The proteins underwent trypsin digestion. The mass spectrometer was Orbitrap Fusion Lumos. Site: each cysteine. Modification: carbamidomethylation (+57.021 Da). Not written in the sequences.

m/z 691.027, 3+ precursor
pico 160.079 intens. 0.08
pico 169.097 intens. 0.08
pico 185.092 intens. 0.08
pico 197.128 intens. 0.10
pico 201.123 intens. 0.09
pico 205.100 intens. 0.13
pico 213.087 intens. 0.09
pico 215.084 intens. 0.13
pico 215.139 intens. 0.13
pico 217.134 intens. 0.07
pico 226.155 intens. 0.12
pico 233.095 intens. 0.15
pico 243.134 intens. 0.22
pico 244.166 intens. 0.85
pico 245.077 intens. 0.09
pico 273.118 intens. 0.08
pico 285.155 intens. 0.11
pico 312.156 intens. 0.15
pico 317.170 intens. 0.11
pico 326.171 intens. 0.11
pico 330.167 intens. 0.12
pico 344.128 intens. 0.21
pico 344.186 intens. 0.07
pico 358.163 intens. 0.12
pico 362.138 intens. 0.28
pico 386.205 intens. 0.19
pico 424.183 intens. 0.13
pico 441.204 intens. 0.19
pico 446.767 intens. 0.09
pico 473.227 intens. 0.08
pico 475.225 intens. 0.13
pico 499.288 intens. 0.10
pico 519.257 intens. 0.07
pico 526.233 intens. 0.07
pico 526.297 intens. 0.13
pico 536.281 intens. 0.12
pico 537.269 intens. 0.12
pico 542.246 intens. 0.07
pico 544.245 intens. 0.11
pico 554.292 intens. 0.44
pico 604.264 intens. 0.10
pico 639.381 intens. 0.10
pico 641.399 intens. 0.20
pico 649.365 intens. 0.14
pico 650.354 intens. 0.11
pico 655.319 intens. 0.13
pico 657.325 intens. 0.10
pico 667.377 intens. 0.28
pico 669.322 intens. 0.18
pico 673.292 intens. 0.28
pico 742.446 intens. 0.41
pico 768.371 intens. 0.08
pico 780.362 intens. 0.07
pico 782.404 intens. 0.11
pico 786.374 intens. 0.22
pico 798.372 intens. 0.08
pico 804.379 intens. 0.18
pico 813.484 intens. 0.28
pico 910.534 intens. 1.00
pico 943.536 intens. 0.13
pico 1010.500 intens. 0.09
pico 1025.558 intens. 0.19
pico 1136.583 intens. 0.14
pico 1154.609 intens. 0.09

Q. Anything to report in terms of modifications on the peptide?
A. No, there is none to report.

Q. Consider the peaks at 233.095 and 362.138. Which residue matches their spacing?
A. Difference 129.043, in line with glutamate (E) (residue mass 129.043).

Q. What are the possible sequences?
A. MTEIESLLEDPATGNLIPK
P(correct): 99%

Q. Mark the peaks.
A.
y(9) 910.534
y(2) 244.166
internal PATGNL 554.292
y(7) 742.446
y(8) 813.484
b(3) 362.138
b(6)-H2O 673.292
b(7)-H2O 786.374
internal EI 243.134
b(3)-H2O 344.128
y(6) 641.399
y(10) 1025.558
internal TGNL 386.205
b(7) 804.379
b(2) 233.095
internal IES-H2O 312.156
b(4) 475.225
internal EI-CO 215.139
a(2) 205.100
b(2)-H2O 215.084
internal LED 358.163
y(2)-H2O 226.155
internal IES 330.167
internal GNL 285.155
b(5) 604.264
internal DP 213.087
internal ED 245.077
y(11) 1154.609
internal SL 201.123
y(9)-H2O++ 446.767
internal TGN 273.118
internal DP-CO 185.092
internal TEIE 473.227
internal PA 169.097